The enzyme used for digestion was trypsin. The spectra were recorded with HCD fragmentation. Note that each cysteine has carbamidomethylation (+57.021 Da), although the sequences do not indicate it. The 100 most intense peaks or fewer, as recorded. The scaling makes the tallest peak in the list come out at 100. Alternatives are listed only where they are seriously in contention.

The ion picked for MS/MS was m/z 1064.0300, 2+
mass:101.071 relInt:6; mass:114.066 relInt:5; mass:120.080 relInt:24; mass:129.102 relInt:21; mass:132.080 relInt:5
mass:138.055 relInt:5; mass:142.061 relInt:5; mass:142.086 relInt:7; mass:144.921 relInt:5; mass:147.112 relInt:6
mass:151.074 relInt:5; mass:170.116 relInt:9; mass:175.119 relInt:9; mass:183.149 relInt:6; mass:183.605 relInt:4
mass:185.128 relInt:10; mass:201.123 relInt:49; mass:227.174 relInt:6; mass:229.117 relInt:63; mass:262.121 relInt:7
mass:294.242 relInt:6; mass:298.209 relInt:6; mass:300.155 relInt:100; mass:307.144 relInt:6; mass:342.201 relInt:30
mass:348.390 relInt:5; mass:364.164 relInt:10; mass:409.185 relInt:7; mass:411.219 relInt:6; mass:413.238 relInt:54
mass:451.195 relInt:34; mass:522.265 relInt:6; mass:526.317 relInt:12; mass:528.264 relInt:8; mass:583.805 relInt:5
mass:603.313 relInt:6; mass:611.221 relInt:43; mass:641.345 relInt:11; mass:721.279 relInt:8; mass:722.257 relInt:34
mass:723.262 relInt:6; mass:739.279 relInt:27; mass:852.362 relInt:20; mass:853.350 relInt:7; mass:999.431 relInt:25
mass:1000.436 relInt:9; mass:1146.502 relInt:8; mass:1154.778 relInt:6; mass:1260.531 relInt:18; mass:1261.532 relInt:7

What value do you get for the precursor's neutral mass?
Result 2126.045 Da; calc: (m/z − 1.00728) × 2.

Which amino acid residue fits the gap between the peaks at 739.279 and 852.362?
Gap of 113.083 observed, consistent with residue mass 113.084 for leucine or isoleucine (L/I).

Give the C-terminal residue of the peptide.
Lysine [K].

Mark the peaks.
300.155 (b3) | 229.117 (b2) | 413.238 (b4) | 201.123 (a2) | 611.221 (y5) | 722.257 (y6-NH3) | 451.195 (y4) | 342.201 (internal LLD) | 739.279 (y6) | 999.431 (y8) | 120.080 (imm. F) | 129.102 (y1-H2O) | 852.362 (y7) | 1260.531 (y10) | 526.317 (b5) | 641.345 (b6) | 185.128 (internal IA) | 364.164 (y3) | 1000.436 (y8 isotope) | 1146.502 (y9) | 721.279 (y6-H2O) | 409.185 (internal NFF) | 1261.532 (y10 isotope) | 298.209 (internal IAL) | 147.112 (y1) | 522.265 (internal INFF) | 101.071 (imm. Q) | 723.262 (y6-NH3 isotope) | 227.174 (internal LL) | 307.144 (y2)

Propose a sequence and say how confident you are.
DIALLDLINFFIQCSGCK
Probability: 0.99

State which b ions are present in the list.
b2, b3, b4, b5 and b6.